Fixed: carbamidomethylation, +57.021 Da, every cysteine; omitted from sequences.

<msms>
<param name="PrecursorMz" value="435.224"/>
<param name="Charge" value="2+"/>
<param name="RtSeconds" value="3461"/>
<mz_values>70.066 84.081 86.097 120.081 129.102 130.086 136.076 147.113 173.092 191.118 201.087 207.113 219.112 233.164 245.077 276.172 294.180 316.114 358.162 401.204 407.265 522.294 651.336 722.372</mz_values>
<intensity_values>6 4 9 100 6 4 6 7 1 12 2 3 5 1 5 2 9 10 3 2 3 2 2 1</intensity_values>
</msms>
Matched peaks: 147.11 y1+, 294.18 y2+, 407.27 y3+, 522.29 y4+, 651.34 y5+, 722.37 y6+, 219.11 b2+, 129.10 y1-H2O+, 130.09 y1-NH3+, 276.17 y2-H2O+, 191.12 a2+, 173.09 AE-CO internal, 201.09 AE internal, 245.08 ED internal, 316.11 AED internal, 358.16 EDL internal, 84.08 immonium K-NH3, 86.10 immonium L/I, 120.08 immonium F
Leading candidate: FAEDLFK
Chance of being right: 99%
Mods: none
Formula: C42H60N8O12
Theoretical neutral mass: 868.4331 Da
Matched intensity: 92%
Bond coverage: 6 of 6
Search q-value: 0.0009
Precursor neutral mass: 868.433 Da
Residues the ladder does not order: none

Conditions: Sample source (organism): Hyphomicrobium sp. MC8b. The digesting enzyme was trypsin. The data come from Q Exactive HF.